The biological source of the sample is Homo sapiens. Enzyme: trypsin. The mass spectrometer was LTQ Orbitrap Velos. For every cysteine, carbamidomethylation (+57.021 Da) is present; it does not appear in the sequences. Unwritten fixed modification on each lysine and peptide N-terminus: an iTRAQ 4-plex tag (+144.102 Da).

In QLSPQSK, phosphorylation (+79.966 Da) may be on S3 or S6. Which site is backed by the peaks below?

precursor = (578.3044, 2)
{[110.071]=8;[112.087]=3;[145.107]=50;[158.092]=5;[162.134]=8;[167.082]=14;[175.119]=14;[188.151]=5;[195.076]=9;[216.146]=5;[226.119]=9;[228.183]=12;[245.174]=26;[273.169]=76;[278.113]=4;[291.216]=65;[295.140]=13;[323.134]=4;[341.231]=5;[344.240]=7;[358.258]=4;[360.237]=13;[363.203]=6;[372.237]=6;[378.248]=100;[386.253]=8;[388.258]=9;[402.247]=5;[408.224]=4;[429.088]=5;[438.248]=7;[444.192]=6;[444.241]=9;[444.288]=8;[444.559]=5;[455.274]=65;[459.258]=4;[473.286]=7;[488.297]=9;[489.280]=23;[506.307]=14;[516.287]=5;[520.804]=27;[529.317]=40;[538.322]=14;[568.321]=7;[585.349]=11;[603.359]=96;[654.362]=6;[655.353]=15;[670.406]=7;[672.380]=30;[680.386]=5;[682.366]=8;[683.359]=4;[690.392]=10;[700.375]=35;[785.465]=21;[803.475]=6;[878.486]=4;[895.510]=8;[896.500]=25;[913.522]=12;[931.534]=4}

The modification resides on S3; written in full, QLS[+79.9663]PQSK. Localization to S3 is in line with y_2 at 378.248, y_3 at 506.307 and y_4 at 603.359; localization to S6 is not.

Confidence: 99%
Peaks accounted for: y_2 = 378.248; y_4 = 603.359; b_1 = 273.169; b_3-H3PO4 = 455.274; y_1 = 291.216; precursor-H3PO4(2+) = 529.317; y_5-H3PO4 = 672.380; a_1 = 245.174; y_3-NH3 = 489.280; y_6-H3PO4 = 785.465; y_3 = 506.307; y_2-H2O = 360.237; y_4-H2O = 585.349; y_3-H2O = 488.297; PQ internal = 226.119; b_2 = 386.253; b_5-H3PO4 = 680.386; a_2 = 358.258